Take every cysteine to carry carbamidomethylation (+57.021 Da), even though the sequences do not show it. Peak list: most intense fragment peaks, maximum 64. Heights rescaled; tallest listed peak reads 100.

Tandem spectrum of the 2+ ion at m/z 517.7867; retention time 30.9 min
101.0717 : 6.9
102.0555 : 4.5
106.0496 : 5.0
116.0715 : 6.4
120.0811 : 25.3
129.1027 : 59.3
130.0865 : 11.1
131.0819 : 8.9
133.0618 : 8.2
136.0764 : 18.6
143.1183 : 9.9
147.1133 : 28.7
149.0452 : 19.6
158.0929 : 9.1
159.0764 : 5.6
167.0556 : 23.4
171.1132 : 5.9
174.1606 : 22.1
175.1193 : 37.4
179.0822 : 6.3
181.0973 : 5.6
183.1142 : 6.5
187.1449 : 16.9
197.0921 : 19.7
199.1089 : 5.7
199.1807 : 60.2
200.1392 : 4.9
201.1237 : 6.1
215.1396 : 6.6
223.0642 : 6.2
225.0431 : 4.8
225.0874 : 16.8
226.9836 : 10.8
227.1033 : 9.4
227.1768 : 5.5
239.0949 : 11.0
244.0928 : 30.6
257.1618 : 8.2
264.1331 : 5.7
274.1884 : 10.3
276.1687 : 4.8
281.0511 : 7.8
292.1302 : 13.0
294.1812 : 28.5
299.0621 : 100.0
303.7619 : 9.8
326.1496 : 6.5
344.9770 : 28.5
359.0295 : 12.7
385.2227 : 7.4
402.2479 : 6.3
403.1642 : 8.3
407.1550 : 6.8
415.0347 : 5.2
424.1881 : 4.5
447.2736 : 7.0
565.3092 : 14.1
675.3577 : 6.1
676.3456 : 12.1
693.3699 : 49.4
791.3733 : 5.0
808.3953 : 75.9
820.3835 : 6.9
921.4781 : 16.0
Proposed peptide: IIDQYQVR 99%
Elemental formula: C46H75N13O14
Mass error: +3.1 ppm
Explained intensity: 34%
Cleavages seen: 7 of 7
From protein: Acyl-CoA synthetase short-chain family member 3, mitochondrial (Dmel\CG6432, Q9VC92)
Protein positions: 353-360
Protein's organism: Drosophila melanogaster
Neutral mass: 1033.559 Da
What each peak is: 101.07 [imm. Q], 136.08 [imm. Y], 158.09 [y1-NH3], 175.12 [y1], 199.18 [a2], 227.18 [b2], 257.16 [y2-NH3], 274.19 [y2], 385.22 [y3-NH3], 402.25 [y3], 407.16 [internal DQY], 565.31 [y4], 676.35 [y5-NH3], 693.37 [y5], 791.37 [y6-NH3], 808.40 [y6], 921.48 [y7]

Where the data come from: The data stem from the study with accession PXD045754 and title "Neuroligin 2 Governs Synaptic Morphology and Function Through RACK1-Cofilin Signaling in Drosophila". Sampled organism(s): Drosophila melanogaster. Recorded for this sample: extract: affinity pull-down. The enzyme used for digestion was trypsin. Peptides were fragmented with HCD and the spectra were recorded on Q Exactive.